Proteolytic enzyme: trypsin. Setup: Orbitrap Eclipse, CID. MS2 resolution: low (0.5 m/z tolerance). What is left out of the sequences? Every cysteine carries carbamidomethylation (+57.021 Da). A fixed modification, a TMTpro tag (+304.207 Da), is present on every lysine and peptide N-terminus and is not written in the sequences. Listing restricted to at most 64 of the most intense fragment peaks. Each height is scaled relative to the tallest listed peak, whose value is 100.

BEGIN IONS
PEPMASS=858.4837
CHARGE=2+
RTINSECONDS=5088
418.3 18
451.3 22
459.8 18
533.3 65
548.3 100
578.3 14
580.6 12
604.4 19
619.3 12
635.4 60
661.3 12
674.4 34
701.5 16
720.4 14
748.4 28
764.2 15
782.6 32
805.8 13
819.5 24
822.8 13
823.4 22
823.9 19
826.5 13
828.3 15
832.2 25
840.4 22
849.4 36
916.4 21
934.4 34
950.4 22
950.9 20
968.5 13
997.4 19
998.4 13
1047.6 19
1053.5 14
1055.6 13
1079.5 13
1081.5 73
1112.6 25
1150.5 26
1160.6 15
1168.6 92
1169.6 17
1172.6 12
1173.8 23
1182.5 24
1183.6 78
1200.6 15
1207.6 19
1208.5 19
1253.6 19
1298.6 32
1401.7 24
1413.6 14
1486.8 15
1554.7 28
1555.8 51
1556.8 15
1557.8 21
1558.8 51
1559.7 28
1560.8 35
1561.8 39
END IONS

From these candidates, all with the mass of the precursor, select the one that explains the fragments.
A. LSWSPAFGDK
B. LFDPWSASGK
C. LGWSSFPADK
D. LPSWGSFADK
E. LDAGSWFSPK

The answer is E.

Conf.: 99%
Ion assignments:
418.3: b1
451.3: y1
533.3: b2
548.3: y2
604.4: b3
635.4: y3
661.3: b4
720.4: a5
748.4: b5
782.6: y4
849.4: p-H2O^2+
916.4: b6-H2O
934.4: b6
968.5: y5
1053.5: a7
1055.6: y6
1081.5: b7
1112.6: y7
1150.5: b8-H2O
1168.6: b8
1169.6: b8 isotope
1183.6: y8
1298.6: y9